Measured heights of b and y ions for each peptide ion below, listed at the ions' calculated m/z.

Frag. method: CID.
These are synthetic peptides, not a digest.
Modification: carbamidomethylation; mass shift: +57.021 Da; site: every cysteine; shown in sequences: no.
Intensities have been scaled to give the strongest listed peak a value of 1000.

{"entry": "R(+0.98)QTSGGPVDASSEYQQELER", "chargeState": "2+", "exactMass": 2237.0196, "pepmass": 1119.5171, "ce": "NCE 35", "data": [[387.199, 20, "b3"], [417.246, 170, "y3"], [474.231, 10, "b4"], [546.288, 250, "y4"], [588.274, 10, "b6"], [674.347, 310, "y5"], [685.326, 10, "b7"], [784.395, 90, "b8"], [802.405, 340, "y6"], [825.884, 50, "y14^2+"], [846.877, 40, "b16^2+"], [854.395, 100, "y15^2+"], [882.905, 470, "y16^2+"], [899.422, 90, "b9"], [926.421, 330, "y17^2+"], [965.469, 690, "y7"], [967.940, 120, "b18^2+"], [970.459, 20, "b10"], [976.945, 660, "y18^2+"], [1032.461, 160, "b19^2+"], [1040.974, 490, "y19^2+"], [1057.491, 50, "b11"], [1094.511, 290, "y8"], [1181.543, 650, "y9"], [1268.575, 850, "y10"], [1273.566, 60, "b13"], [1339.612, 860, "y11"], [1436.629, 100, "b14"], [1454.639, 1000, "y12"], [1553.708, 20, "y13"], [1564.687, 50, "b15"], [1650.761, 440, "y14"], [1692.746, 20, "b16"], [1707.782, 220, "y15"], [1764.803, 260, "y16"], [1821.789, 30, "b17"], [1851.836, 120, "y17"], [1934.873, 30, "b18"], [1952.883, 90, "y18"]]}

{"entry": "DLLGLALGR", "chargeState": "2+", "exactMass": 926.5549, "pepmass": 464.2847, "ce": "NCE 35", "data": [[175.119, 40, "y1"], [229.118, 520, "b2"], [232.140, 210, "y2"], [293.687, 50, "y6^2+"], [342.202, 550, "b3"], [345.224, 470, "y3"], [350.229, 240, "y7^2+"], [399.224, 250, "b4"], [406.771, 110, "y8^2+"], [416.262, 920, "y4"], [512.308, 820, "b5"], [529.346, 190, "y5"], [583.345, 220, "b6"], [586.367, 1000, "y6"], [696.429, 270, "b7"], [699.451, 750, "y7"], [753.451, 170, "b8"]]}

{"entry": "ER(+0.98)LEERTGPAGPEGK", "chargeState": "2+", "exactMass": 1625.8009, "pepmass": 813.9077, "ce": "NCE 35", "data": [[287.135, 60, "b2"], [400.219, 60, "b3"], [407.209, 50, "y9^2+"], [430.230, 140, "y4"], [485.259, 100, "y10^2+"], [486.741, 80, "b8^2+"], [487.251, 380, "y5"], [529.262, 30, "b4"], [549.781, 210, "y11^2+"], [558.288, 90, "y6"], [599.297, 60, "b11^2+"], [614.302, 130, "y12^2+"], [655.341, 260, "y7"], [670.844, 1000, "y13^2+"], [712.362, 130, "y8"], [740.855, 260, "b14^2+"], [749.386, 210, "y14^2+"], [915.453, 100, "b7"], [969.511, 330, "y10"], [972.474, 90, "b8"], [1098.554, 200, "y11"], [1140.564, 50, "b10"], [1197.586, 170, "b11"], [1227.596, 320, "y12"], [1340.680, 260, "y13"], [1423.681, 280, "b13"], [1480.703, 80, "b14"]]}

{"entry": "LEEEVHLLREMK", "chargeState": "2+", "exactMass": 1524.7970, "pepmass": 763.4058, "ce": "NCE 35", "data": [[243.134, 60, "b2"], [278.153, 140, "y2"], [372.177, 110, "b3"], [407.196, 40, "y3"], [425.719, 20, "b7^2+"], [463.766, 40, "y7^2+"], [501.219, 200, "b4"], [513.300, 90, "y8^2+"], [560.311, 100, "b9^2+"], [563.297, 410, "y4"], [577.821, 290, "y9^2+"], [600.288, 60, "b5"], [624.833, 1000, "b10^2+"], [642.342, 760, "y10^2+"], [676.381, 700, "y5"], [690.353, 400, "b11^2+"], [706.864, 190, "y11^2+"], [737.346, 510, "b6"], [789.465, 590, "y6"], [850.430, 550, "b7"], [926.524, 920, "y7"], [963.515, 240, "b8"], [1025.592, 310, "y8"], [1119.616, 260, "b9"], [1154.635, 70, "y9"], [1248.658, 530, "b10"], [1283.678, 70, "y10"], [1379.699, 320, "b11"]]}

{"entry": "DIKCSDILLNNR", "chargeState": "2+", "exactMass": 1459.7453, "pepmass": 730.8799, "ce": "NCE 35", "data": [[289.162, 50, "y2"], [357.213, 40, "b3"], [403.205, 170, "y3"], [416.697, 10, "b7^2+"], [429.246, 10, "y7^2+"], [472.762, 20, "y8^2+"], [516.289, 260, "y4"], [517.244, 200, "b4"], [586.803, 50, "b10^2+"], [604.276, 100, "b5"], [616.824, 1000, "y10^2+"], [629.373, 310, "y5"], [643.824, 40, "b11^2+"], [673.366, 810, "y11^2+"], [719.303, 270, "b6"], [742.457, 330, "y6"], [832.387, 100, "b7"], [857.484, 140, "y7"], [944.516, 390, "y8"], [945.471, 220, "b8"], [1058.555, 120, "b9"], [1104.547, 860, "y9"], [1172.598, 20, "b10"], [1232.642, 20, "y10"], [1286.641, 30, "b11"]]}

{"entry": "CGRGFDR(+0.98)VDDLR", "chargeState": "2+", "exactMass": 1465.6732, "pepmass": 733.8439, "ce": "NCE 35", "data": [[288.203, 1000, "y2"], [374.160, 20, "b3"], [403.230, 250, "y3"], [518.257, 50, "y4"], [578.250, 10, "b5"], [617.325, 90, "y5"], [625.318, 20, "y10^2+"], [693.277, 630, "b6"], [774.410, 220, "y6"], [949.431, 20, "b8"], [1064.458, 220, "b9"], [1093.527, 20, "y9"], [1179.485, 780, "b10"], [1249.628, 10, "y10"], [1292.569, 30, "b11"]]}

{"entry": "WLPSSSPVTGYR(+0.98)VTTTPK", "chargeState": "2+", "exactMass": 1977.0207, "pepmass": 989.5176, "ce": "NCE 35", "data": [[646.377, 10, "y6"], [658.320, 20, "b6"], [839.936, 1000, "y16^2+"], [854.441, 20, "b8"], [896.478, 20, "y17^2+"], [966.525, 10, "y8"], [1023.547, 10, "y9"], [1124.595, 30, "y10"], [1320.716, 180, "y12"], [1332.658, 10, "b12"], [1407.748, 40, "y13"], [1494.780, 20, "y14"], [1678.865, 40, "y16"]]}

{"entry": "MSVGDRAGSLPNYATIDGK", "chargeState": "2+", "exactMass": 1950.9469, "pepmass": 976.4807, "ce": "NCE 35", "data": [[319.161, 220, "y3"], [375.170, 80, "b4"], [431.198, 10, "b9^2+"], [432.245, 280, "y4"], [489.748, 10, "y9^2+"], [490.197, 60, "b5"], [533.293, 460, "y5"], [536.266, 10, "b11^2+"], [546.290, 40, "y10^2+"], [593.288, 30, "b12^2+"], [604.330, 350, "y6"], [618.317, 60, "y12^2+"], [646.298, 210, "b6"], [653.836, 30, "y13^2+"], [674.819, 90, "b13^2+"], [710.338, 40, "b14^2+"], [717.335, 150, "b7"], [731.886, 990, "y14^2+"], [760.862, 20, "b15^2+"], [767.393, 310, "y7"], [774.356, 210, "b8"], [789.400, 70, "y15^2+"], [817.910, 320, "y16^2+"], [861.388, 450, "b9"], [867.444, 290, "y17^2+"], [874.917, 260, "b17^2+"], [881.436, 130, "y8"], [903.428, 70, "b18^2+"], [910.961, 210, "y18^2+"], [1071.525, 80, "b11"], [1091.573, 180, "y10"], [1178.605, 50, "y11"], [1185.568, 310, "b12"], [1235.627, 130, "y12"], [1306.664, 180, "y13"], [1348.631, 460, "b13"], [1419.669, 790, "b14"], [1462.765, 80, "y14"], [1520.716, 290, "b15"], [1633.800, 410, "b16"], [1634.813, 540, "y16"], [1748.827, 1000, "b17"], [1805.849, 60, "b18"]]}

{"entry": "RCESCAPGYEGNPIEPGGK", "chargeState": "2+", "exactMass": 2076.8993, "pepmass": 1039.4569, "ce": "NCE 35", "data": [[358.208, 470, "y4"], [446.182, 30, "b3"], [487.251, 40, "y5"], [533.214, 10, "b4"], [600.335, 30, "y6"], [693.244, 50, "b5"], [697.388, 200, "y7"], [764.281, 310, "b6"], [796.335, 20, "b14^2+"], [811.431, 30, "y8"], [861.334, 40, "b7"], [868.452, 130, "y9"], [918.356, 30, "b8"], [966.404, 10, "b18^2+"], [997.495, 60, "y10"], [1081.419, 100, "b9"], [1160.558, 20, "y11"], [1210.462, 250, "b10"], [1217.580, 20, "y12"], [1267.483, 70, "b11"], [1314.632, 250, "y13"], [1381.526, 450, "b12"], [1385.670, 40, "y14"], [1478.579, 30, "b13"], [1545.700, 10, "y15"], [1591.663, 220, "b14"], [1632.732, 30, "y16"], [1720.705, 1000, "b15"], [1874.780, 10, "b17"]]}

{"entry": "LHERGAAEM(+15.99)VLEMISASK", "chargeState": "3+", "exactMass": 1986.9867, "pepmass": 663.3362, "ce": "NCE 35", "data": [[234.145, 50, "y2"], [251.150, 140, "b2"], [305.182, 40, "y3"], [332.680, 20, "b6^2+"], [368.198, 30, "b7^2+"], [380.193, 20, "b3"], [392.214, 160, "y4"], [432.720, 110, "b8^2+"], [439.736, 30, "y8^2+"], [489.270, 30, "y9^2+"], [505.298, 160, "y5"], [506.237, 660, "b9^2+"], [536.294, 20, "b4"], [555.772, 1000, "b10^2+"], [562.788, 100, "y10^2+"], [612.314, 390, "b11^2+"], [627.309, 40, "y11^2+"], [636.339, 380, "y6"], [676.835, 280, "b12^2+"], [735.390, 60, "b7"], [742.355, 230, "b13^2+"], [765.381, 720, "y7"], [798.897, 230, "b14^2+"], [804.908, 40, "y15^2+"], [842.413, 150, "b15^2+"], [864.432, 130, "b8"], [869.429, 300, "y16^2+"], [877.932, 20, "b16^2+"], [878.465, 590, "y8"], [921.448, 120, "b17^2+"], [937.959, 30, "y17^2+"], [977.534, 170, "y9"], [1011.468, 40, "b9"], [1110.536, 50, "b10"], [1124.569, 40, "y10"], [1223.620, 20, "b11"]]}

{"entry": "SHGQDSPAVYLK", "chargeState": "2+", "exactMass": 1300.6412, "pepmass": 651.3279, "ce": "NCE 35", "data": [[225.098, 340, "b2"], [260.197, 60, "y2"], [282.120, 70, "b3"], [306.622, 10, "b6^2+"], [345.713, 30, "y6^2+"], [355.149, 10, "b7^2+"], [389.229, 50, "y7^2+"], [390.667, 30, "b8^2+"], [410.178, 90, "b4"], [423.260, 240, "y3"], [440.201, 50, "b9^2+"], [446.742, 30, "y8^2+"], [510.772, 30, "y9^2+"], [521.733, 100, "b10^2+"], [522.329, 110, "y4"], [525.205, 200, "b5"], [539.282, 50, "y10^2+"], [578.275, 130, "b11^2+"], [593.366, 130, "y5"], [607.812, 500, "y11^2+"], [612.237, 200, "b6"], [690.419, 160, "y6"], [709.290, 30, "b7"], [777.451, 300, "y7"], [780.327, 50, "b8"], [879.396, 260, "b9"], [892.477, 200, "y8"], [1020.536, 130, "y9"], [1042.459, 180, "b10"], [1077.557, 1000, "y10"], [1155.543, 130, "b11"]]}

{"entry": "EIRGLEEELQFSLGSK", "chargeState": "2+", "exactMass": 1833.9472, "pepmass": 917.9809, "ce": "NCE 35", "data": [[291.166, 70, "y3"], [399.235, 30, "b3"], [404.250, 80, "y4"], [456.257, 20, "b4"], [491.282, 150, "y5"], [535.280, 10, "b9^2+"], [569.341, 60, "b5"], [599.309, 20, "b10^2+"], [638.351, 210, "y6"], [672.843, 20, "b11^2+"], [698.383, 150, "b6"], [716.359, 30, "b12^2+"], [766.409, 90, "y7"], [796.918, 50, "y14^2+"], [801.412, 20, "b14^2+"], [827.426, 140, "b7"], [844.928, 90, "b15^2+"], [853.460, 1000, "y15^2+"], [879.493, 150, "y8"], [956.468, 200, "b8"], [1008.536, 100, "y9"], [1069.552, 180, "b9"], [1137.579, 150, "y10"], [1197.611, 290, "b10"], [1266.621, 60, "y11"], [1344.679, 210, "b11"], [1379.705, 20, "y12"], [1431.711, 130, "b12"], [1436.727, 110, "y13"], [1544.796, 190, "b13"], [1601.817, 120, "b14"], [1688.849, 70, "b15"]]}

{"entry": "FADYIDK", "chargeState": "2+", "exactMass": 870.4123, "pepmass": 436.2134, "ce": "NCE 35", "data": [[147.113, 20, "y1"], [219.113, 290, "b2"], [262.140, 40, "y2"], [334.140, 70, "b3"], [362.679, 10, "y6^2+"], [375.224, 40, "y3"], [497.203, 20, "b4"], [538.287, 100, "y4"], [610.287, 30, "b5"], [653.314, 1000, "y5"], [724.351, 260, "y6"], [725.314, 80, "b6"]]}